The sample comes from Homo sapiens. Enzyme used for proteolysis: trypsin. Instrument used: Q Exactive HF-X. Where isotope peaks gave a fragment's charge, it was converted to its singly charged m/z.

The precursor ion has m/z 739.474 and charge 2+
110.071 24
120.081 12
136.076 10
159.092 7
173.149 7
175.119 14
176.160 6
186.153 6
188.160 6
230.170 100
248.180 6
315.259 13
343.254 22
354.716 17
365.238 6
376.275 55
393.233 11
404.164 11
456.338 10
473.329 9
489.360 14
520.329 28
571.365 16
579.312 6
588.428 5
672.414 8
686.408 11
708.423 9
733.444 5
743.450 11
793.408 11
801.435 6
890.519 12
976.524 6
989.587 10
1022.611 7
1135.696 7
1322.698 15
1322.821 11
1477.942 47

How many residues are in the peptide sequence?
Residues: 9.

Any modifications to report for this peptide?
Yes, it bears a TMT 6/10/11-plex tag on the N-terminus and a TMT 6/10/11-plex tag on K9.

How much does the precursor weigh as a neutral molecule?
First m/z − 1.00728, then × 2: 1476.933 Da.

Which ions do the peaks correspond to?
120.081 is F immonium, 230.170 is cleaved tag, 315.259 is a1, 343.254 is b1, 376.275 is y1, 456.338 is b2, 489.360 is y2, 588.428 is y3, 672.414 is b4, 743.450 is b5, 890.519 is b6, 989.587 is b7, 1022.611 is y7, 1135.696 is y8, 1477.942 is prec

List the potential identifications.
(tmt)-LLSEAFVIK(tmt)
Confidence: near certain
Other possibilities: nothing close

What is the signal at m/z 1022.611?
m/z 1022.611, ion y7, the last 7 residues (SEAFVIK), charge 1+.

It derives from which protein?
Tetratricopeptide repeat protein 7A (TTC7A, Q9ULT0), residues 164 to 172.

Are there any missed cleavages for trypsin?
No.

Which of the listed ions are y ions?
y1, y2, y3, y7 and y8.